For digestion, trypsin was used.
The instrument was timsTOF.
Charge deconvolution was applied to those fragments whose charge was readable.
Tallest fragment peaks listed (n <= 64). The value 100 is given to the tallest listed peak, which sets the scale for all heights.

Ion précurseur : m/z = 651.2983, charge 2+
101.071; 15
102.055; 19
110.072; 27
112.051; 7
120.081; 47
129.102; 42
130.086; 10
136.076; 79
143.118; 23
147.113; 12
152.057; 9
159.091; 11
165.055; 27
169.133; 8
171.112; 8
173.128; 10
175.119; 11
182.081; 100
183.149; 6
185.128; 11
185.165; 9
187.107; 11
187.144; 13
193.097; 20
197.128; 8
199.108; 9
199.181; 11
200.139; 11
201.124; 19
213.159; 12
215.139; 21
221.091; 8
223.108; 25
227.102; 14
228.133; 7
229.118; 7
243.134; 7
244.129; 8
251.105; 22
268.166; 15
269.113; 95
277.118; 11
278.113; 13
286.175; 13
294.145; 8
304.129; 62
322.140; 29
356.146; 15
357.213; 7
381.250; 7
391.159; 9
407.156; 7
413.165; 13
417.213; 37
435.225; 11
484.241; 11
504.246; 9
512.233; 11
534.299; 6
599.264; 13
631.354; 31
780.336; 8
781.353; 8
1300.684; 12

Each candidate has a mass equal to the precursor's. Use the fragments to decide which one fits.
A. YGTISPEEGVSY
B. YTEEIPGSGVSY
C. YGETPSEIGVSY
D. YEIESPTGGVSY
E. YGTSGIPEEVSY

Candidate A. How many b and y ions match? 6 for A, 3 for B, 3 for C, 2 for D and 4 for E.

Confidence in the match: 99%
Ions assigned: 182.081 -> y(1), 269.113 -> y(2), 136.076 -> immonium Y, 304.129 -> b(3)-H2O, 417.213 -> b(4)-H2O, 322.140 -> b(3), 251.105 -> y(2)-H2O, 215.139 -> int(TI), 193.097 -> a(2), 201.124 -> int(IS), 102.055 -> immonium E, 356.146 -> int(PEE), 227.102 -> int(PE), 413.165 -> int(PEEG), 599.264 -> int(PEEGVS), 187.144 -> int(TI-CO), 512.233 -> int(PEEGV), 435.225 -> b(4), 187.107 -> int(VS), 173.128 -> int(IS-CO), 504.246 -> b(5)-H2O, 199.108 -> int(PE-CO), 197.128 -> int(TI-H2O), 244.129 -> int(GVS), 221.091 -> b(2), 294.145 -> a(3), 780.336 -> y(7)